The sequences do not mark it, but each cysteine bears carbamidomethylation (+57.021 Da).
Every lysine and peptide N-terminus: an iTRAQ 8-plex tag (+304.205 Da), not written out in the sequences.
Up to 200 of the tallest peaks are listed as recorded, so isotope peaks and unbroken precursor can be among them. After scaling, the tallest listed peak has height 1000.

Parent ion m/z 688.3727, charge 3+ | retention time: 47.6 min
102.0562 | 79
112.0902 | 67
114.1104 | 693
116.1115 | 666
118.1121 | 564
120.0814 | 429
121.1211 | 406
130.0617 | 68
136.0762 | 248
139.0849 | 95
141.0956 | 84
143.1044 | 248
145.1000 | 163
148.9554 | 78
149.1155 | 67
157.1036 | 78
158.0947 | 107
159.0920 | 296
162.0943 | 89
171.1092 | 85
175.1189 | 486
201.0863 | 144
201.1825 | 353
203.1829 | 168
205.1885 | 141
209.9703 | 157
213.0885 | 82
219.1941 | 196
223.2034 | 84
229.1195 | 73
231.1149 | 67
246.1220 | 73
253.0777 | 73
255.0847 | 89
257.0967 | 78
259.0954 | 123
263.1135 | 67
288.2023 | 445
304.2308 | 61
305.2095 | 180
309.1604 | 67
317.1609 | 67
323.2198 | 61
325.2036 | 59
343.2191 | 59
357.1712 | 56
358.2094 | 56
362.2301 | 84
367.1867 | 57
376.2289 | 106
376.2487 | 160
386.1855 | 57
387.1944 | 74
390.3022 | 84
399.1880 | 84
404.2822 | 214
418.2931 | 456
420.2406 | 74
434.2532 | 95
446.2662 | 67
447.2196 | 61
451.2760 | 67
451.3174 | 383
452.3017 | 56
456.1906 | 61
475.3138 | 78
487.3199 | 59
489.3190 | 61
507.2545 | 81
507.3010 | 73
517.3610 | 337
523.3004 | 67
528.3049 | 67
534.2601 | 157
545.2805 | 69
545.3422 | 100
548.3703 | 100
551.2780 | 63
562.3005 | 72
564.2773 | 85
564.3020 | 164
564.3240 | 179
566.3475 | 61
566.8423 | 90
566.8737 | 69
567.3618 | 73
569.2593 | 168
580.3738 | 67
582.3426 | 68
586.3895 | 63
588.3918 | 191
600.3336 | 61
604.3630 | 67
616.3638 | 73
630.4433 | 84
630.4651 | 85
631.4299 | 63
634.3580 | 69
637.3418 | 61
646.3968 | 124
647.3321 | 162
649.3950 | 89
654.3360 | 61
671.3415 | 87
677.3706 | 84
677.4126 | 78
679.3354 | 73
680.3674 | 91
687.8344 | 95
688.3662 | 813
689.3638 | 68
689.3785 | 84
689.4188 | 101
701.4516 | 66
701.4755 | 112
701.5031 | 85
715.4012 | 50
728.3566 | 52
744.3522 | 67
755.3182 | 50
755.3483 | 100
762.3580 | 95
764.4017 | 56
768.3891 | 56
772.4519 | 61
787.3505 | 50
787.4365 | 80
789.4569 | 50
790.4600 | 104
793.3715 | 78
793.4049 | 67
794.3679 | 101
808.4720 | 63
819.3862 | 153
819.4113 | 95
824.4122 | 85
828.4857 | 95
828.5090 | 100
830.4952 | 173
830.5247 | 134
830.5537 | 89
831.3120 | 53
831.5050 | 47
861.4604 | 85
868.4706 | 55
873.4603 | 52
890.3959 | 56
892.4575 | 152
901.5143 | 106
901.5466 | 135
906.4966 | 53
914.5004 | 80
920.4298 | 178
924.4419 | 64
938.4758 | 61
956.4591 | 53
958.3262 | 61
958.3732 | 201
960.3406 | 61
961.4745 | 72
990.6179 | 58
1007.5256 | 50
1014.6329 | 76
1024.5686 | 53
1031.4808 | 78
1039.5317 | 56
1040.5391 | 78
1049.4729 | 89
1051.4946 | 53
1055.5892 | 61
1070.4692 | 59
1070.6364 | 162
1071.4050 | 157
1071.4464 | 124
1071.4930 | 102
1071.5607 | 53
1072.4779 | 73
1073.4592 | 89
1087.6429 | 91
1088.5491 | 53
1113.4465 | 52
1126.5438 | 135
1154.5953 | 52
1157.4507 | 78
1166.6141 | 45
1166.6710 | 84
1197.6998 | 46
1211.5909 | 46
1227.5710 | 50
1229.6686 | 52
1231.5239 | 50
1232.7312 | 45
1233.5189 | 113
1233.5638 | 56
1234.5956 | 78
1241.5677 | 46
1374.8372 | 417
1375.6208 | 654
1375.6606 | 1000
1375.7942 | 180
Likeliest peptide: VLLAEALETGDLSGQSR
Match confidence: 90%
Calculated monoisotopic mass: 2062.1213 Da
Precursor error: -12.1 ppm
Share of listed intensity explained: 21%
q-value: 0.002
Organism: Felis catus
Explained peaks:
- 114.1104: reporter
- 116.1115: reporter
- 118.1121: reporter
- 175.1189: y1+
- 121.1211: reporter
- 517.3610: b2+
- 404.2822: b1+
- 305.2095: whole tag
- 920.4298: y9+
- 647.3321: y6+
- 534.2601: y5+
- 819.3862: y8+
- 901.5466: b6+
- 830.5247: b5+
- 701.4755: b4+
- 158.0947: y1-NH3+
- 762.3580: y7+
- 1049.4729: y10+
- 630.4433: b3+
- 1031.4808: y10-H2O+
- 1014.6329: b7+
- 744.3522: y7-H2O+
- 447.2196: y4+

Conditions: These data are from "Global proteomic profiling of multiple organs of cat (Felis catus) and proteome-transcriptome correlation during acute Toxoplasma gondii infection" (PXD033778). Sample organism: Felis catus. Experimental condition: time: 7 days post-infection. Proteolytic enzyme: trypsin. Data were collected on TripleTOF 5600.